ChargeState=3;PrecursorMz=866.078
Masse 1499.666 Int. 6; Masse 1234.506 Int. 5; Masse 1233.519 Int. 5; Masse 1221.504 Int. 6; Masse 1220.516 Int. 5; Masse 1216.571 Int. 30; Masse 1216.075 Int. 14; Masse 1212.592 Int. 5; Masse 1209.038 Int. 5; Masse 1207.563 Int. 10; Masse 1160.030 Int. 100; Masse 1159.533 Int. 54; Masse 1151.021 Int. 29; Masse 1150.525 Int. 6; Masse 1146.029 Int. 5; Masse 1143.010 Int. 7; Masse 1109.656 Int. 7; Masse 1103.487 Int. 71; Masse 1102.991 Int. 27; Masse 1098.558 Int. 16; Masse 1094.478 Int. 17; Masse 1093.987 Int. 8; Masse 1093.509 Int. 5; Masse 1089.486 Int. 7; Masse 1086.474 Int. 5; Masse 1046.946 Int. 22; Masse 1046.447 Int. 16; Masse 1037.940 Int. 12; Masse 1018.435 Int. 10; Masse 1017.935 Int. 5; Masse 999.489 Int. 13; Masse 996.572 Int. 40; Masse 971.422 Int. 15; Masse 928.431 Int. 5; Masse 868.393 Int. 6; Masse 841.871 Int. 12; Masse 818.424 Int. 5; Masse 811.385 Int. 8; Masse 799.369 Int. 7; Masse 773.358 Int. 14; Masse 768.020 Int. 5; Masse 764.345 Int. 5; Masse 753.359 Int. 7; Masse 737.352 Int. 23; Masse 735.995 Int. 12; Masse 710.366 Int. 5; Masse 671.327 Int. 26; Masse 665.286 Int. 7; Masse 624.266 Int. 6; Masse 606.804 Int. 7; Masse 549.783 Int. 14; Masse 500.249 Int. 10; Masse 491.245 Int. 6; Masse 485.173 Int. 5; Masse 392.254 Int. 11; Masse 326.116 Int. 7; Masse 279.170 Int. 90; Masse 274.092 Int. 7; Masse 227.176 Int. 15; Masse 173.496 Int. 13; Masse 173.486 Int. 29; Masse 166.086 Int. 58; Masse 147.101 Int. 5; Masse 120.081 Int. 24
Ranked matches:
  FAHTNVESLVNEYDDNGEGIILF | 0.90
Modifications: none; Elemental formula: C116H170N28O40; Monoisotopic mass: 2595.2129 Da; Bonds covered: 10 of 22; Protein match: Protein disulfide-isomerase A3 (PDIA3, P30101); Organism: Homo sapiens; Measured neutral mass: 2595.212 Da
Ions assigned:
120.081,F immonium
166.086,y1
227.176,internal II
279.170,y2
392.254,y3
491.245,b9-H2O^2+
500.249,b9^2+
549.783,b10^2+
606.804,b11^2+
671.327,b12^2+
799.369,b7
868.393,b8-H2O
999.489,b9
1017.935,b18^2+
1018.435,b18^2+ iso1
1037.940,b19-NH3^2+
1046.447,b19^2+
1046.946,b19^2+ iso1
1093.987,b20-H2O^2+
1094.478,b20-NH3^2+
1098.558,b10
1102.991,b20^2+
1150.525,b21-H2O^2+
1151.021,b21-NH3^2+
1159.533,b21^2+
1160.030,b21^2+ iso1
1207.563,b22-NH3^2+
1212.592,b11
1216.075,b22^2+
1216.571,y22-NH3^2+

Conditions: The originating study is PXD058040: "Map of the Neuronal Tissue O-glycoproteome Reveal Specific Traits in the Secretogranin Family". The origin of the sample is Homo sapiens. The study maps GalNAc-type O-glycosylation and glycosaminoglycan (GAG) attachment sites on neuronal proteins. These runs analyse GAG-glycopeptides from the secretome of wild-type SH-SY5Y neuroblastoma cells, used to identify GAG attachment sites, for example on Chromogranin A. Digestion protease: trypsin. Measured on Orbitrap Fusion (HCD).